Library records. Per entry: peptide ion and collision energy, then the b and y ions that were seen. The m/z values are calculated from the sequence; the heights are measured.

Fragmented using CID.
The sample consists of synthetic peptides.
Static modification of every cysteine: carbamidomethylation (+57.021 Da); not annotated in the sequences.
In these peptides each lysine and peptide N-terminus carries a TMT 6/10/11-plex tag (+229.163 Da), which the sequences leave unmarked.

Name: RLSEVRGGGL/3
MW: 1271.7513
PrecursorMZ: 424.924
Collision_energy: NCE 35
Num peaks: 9
193.6393 20 b1²⁺
344.1928 30 y7²⁺
358.2186 40 b4²⁺
387.7089 999 y8²⁺
407.7528 10 b5²⁺
459.2674 10 y5
558.3358 90 y6
571.3356 20 b9²⁺
687.3784 10 y7

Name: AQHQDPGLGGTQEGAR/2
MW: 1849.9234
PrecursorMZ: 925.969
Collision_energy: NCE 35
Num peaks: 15
301.2073 10 b1
303.1775 10 y3
429.2659 30 b2
538.7880 10 b8²⁺
566.3248 30 b3
694.3834 40 b4
718.3478 10 y7
775.3693 40 y8
809.4103 949 b5
1042.5276 999 y11
1076.5686 20 b8
1157.5546 30 y12
1285.6132 20 y13
1422.6720 30 y14
1548.7604 20 b13

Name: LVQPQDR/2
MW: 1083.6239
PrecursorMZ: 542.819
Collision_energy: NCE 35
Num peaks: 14
175.1190 350 y1
258.1323 10 y4²⁺
290.1459 20 y2
343.2543 470 b1
371.6957 40 y6²⁺
418.2045 10 y3
442.3227 579 b2
515.2573 390 y4
570.3813 959 b3
643.3158 180 y5
667.4340 30 b4
742.3842 529 y6
795.4926 170 b5
910.5195 999 b6

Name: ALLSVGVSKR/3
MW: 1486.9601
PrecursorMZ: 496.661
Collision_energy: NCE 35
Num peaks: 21
175.1190 150 y1
266.6920 60 y2²⁺
359.7423 60 y4²⁺
414.2914 330 b2
437.7872 90 y6²⁺
481.3032 150 y7²⁺
527.3754 370 b3
532.3768 20 y2
594.3873 460 y9²⁺
614.4075 609 b4
619.4089 130 y3
657.4315 999 b9²⁺
713.4759 150 b5
718.4773 40 y4
770.4974 549 b6
775.4988 160 y5
869.5658 80 b7
874.5671 40 y6
956.5978 40 b8
961.5992 90 y7
1074.6832 20 y8

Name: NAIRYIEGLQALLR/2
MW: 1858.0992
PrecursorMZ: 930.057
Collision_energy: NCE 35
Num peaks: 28
344.2131 125 b1
415.2502 166 b2
472.3242 83 y4
528.3343 125 b3
545.3163 83 b7²⁺
588.3428 83 y10²⁺
600.3828 83 y5
666.3933 83 y11²⁺
684.4354 999 b4
694.3984 416 b10²⁺
713.4669 42 y6
722.9354 42 y12²⁺
729.9169 791 b11²⁺
758.4539 125 y13²⁺
770.4883 833 y7
786.4590 708 b12²⁺
843.0010 666 b13²⁺
847.4988 42 b5
899.5309 166 y8
960.5828 83 b6
1012.6149 125 y9
1089.6254 749 b7
1175.6783 333 y10
1259.7310 83 b9
1387.7896 125 b10
1458.8267 83 b11
1571.9106 83 b12
1684.9948 333 b13

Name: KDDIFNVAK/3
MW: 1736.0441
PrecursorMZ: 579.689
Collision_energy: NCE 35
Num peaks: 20
294.2177 10 b1²⁺
351.7312 300 b2²⁺
376.2757 130 y1
409.2446 999 b3²⁺
447.3128 360 y2
465.7867 140 b4²⁺
539.3209 270 b5²⁺
546.3813 160 y3
587.4281 30 b1
596.3423 579 b6²⁺
645.8765 330 b7²⁺
660.4242 190 y4
681.3951 70 b8²⁺
702.4550 20 b2
807.4926 110 y5
817.4820 30 b3
920.5767 230 y6
930.5660 30 b4
1035.6036 70 y7
1077.6345 10 b5

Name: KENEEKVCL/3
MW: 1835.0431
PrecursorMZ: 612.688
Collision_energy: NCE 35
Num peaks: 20
292.1326 167 y2
294.2177 167 b1²⁺
358.7390 722 b2²⁺
415.7604 555 b3²⁺
480.2817 666 b4²⁺
503.7757 111 y6²⁺
544.8030 999 b5²⁺
560.7971 277 y7²⁺
587.4281 167 b1
716.4707 111 b2
723.4320 722 b6²⁺
748.4589 500 y4
772.9662 611 b7²⁺
830.5136 555 b3
877.5015 444 y5
959.5562 56 b4
1006.5441 111 y6
1088.5988 111 b5
1120.5870 333 y7
1249.6295 56 y8

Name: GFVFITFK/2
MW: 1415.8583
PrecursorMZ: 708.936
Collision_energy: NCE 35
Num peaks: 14
287.1917 210 b1
376.2757 380 y1
434.2601 689 b2
523.3442 470 y2
533.3285 739 b3
624.3918 999 y3
680.3969 869 b4
737.4759 539 y4
793.4810 589 b5
884.5443 949 y5
894.5287 300 b6
983.6127 400 y6
1041.5970 80 b7
1130.6812 110 y7

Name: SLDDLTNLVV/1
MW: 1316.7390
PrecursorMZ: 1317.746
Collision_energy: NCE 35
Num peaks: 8
430.2863 10 b2
545.3293 120 y5
660.3402 270 b4
773.4404 110 y7
874.4719 100 b6
988.5148 280 b7
1101.5989 779 b8
1200.6674 999 b9

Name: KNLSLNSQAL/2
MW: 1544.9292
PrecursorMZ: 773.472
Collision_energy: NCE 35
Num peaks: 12
507.8392 80 b5²⁺
564.8607 240 b6²⁺
587.4281 50 b1
608.3767 230 b7²⁺
672.4060 909 b8²⁺
701.4710 40 b2
707.9246 999 b9²⁺
814.5551 50 b3
901.5871 60 b4
1014.6712 80 b5
1128.7141 90 b6
1215.7461 40 b7

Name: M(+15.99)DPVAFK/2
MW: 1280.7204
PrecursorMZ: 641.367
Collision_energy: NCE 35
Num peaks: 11
376.2757 50 y1
377.2056 20 b1
492.2325 290 b2
523.3442 60 y2
594.3813 60 y3
688.3537 20 b4
693.4497 10 y4
759.3909 20 b5
790.5024 999 y5
905.5294 70 y6
906.4592 20 b6

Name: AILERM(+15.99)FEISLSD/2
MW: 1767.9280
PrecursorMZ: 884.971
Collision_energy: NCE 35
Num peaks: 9
618.3364 333 b8²⁺
656.4180 222 b4
674.8785 555 b9²⁺
678.3292 111 y11²⁺
718.3945 666 b10²⁺
774.9365 555 b11²⁺
810.3880 222 y7
818.4525 999 b12²⁺
1348.7496 111 b9

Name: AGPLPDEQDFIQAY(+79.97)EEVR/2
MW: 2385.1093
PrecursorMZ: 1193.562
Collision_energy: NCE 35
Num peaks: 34
358.2288 30 b2
403.2299 30 y3
455.2816 30 b3
532.2725 50 y4
568.3656 360 b4
665.4184 20 b5
675.2923 10 y10²⁺
739.3216 20 y11²⁺
775.3022 110 y5
780.4453 799 b6
803.8429 40 y12²⁺
846.3394 230 y6
861.3564 60 y13²⁺
909.4879 260 b7
966.4247 90 y15²⁺
974.3979 30 y7
1014.9512 70 y16²⁺
1037.5465 130 b8
1043.4619 200 y17²⁺
1087.4819 250 y8
1152.5735 999 b9
1234.5504 639 y9
1299.6418 180 b10
1349.5773 140 y10
1412.7260 230 b11
1477.6359 30 y11
1540.7845 170 b12
1606.6785 190 y12
1611.8217 90 b13
1721.7054 140 y13
1818.7582 200 y14
1854.8513 40 b14
1931.8423 50 y15
1983.8938 20 b15